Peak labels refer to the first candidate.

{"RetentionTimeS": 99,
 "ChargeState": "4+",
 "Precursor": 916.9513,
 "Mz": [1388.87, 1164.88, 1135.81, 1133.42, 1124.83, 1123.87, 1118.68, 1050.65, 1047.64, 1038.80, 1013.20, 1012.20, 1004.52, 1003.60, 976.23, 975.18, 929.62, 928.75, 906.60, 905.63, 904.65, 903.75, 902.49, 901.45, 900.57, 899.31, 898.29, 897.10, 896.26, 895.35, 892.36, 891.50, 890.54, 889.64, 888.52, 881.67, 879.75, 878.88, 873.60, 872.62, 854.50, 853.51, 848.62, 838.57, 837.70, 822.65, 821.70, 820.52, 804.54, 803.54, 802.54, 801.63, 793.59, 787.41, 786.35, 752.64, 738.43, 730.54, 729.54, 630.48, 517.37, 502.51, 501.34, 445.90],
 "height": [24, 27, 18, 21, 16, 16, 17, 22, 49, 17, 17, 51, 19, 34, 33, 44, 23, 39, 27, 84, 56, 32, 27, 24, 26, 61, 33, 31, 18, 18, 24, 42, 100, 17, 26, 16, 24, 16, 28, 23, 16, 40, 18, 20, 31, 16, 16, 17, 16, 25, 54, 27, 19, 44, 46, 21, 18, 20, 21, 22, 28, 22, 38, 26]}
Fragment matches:
y4	517.37
y5 +L	630.48
y6 +Y	793.59
y7 +P	890.54
y7²⁺	445.90
y9 +NN	1118.68
y14²⁺	848.62
y15²⁺ +N	905.63
y17²⁺ +NV	1012.20
y18²⁺ +A	1047.64
b10	1164.88
b16²⁺	928.75
y7-H2O	872.62
y7-NH3	873.60
b7-H2O	820.52
y7 13C	891.50
Proposed peptide: YLSFLTLKPTMYIANVNEDGFENNPYLDQVR (confidence 99%)
PTMs: none; Formula: C167H250N40O51S; Mass error: -4.3 ppm; Neutral mass: 3663.776 Da

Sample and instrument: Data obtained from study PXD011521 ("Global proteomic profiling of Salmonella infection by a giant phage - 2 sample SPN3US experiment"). Enzymatic digestion was performed using trypsin. Instrument used: LTQ Orbitrap Velos. Fragments were measured at unit resolution, so match them within 0.5 m/z.